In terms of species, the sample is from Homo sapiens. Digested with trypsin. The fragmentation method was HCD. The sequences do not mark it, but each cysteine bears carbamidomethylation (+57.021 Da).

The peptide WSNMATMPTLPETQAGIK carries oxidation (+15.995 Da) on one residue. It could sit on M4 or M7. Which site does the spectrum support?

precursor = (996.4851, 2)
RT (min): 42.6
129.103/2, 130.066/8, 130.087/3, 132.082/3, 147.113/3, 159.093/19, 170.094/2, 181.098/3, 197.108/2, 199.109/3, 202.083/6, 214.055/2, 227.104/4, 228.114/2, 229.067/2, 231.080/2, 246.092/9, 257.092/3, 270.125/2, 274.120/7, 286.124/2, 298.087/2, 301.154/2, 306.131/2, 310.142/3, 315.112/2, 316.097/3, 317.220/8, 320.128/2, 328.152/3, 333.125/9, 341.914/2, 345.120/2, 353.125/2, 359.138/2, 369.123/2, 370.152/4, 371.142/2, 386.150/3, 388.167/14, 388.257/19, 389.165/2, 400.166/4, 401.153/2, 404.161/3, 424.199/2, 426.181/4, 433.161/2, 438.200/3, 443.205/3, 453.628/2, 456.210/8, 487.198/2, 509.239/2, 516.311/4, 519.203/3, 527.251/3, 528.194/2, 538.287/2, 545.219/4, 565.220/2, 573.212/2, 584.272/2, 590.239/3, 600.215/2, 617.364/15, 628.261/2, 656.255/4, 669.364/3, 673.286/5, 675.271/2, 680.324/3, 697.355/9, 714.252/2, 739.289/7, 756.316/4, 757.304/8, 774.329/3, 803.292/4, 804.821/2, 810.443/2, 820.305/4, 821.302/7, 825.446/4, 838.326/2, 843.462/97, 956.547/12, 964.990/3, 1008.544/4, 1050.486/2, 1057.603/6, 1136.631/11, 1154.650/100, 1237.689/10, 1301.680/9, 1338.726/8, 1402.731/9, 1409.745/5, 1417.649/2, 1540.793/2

Placement on M7 fits b(5) at 590.239, y(12) at 1301.680 and y(13) at 1402.731; placement on M4 does not. The modification is located at M7, i.e. WSNMATM[+15.9949]PTLPETQAGIK.

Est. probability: 99%
Annotation:
129.10,y(1)-H2O
130.09,y(1)-NH3
147.11,y(1)
159.09,imm W
181.10,internal-PT-H2O
199.11,internal-PT
202.08,internal-SN
227.10,internal-PE
246.09,internal-NM
274.12,b(2)
301.15,internal-TQA
310.14,internal-PET-H2O
315.11,internal-SNM-H2O
317.22,y(3)
320.13,internal-ATM[+15.9949]
328.15,internal-PET
333.13,internal-SNM
370.15,b(3)-H2O
371.14,b(3)-NH3
388.17,b(3)
388.26,y(4)
404.16,internal-SNMA
456.21,internal-PETQ
516.31,y(5)
519.20,b(4)
527.25,internal-PETQA
538.29,internal-PTLPE
573.21,b(5)-NH3
584.27,internal-PETQAG
590.24,b(5)
617.36,y(6)
673.29,b(6)-H2O
774.33,b(7)-CH4SO
820.31,b(7)-H2O
821.30,b(7)-NH3
825.45,y(8)-H2O
838.33,b(7)
843.46,y(8)
956.55,y(9)
1057.60,y(10)
1136.63,y(11)-H2O
1154.65,y(11)
1237.69,y(12)-CH4SO
1301.68,y(12)
1338.73,y(13)-CH4SO
1402.73,y(13)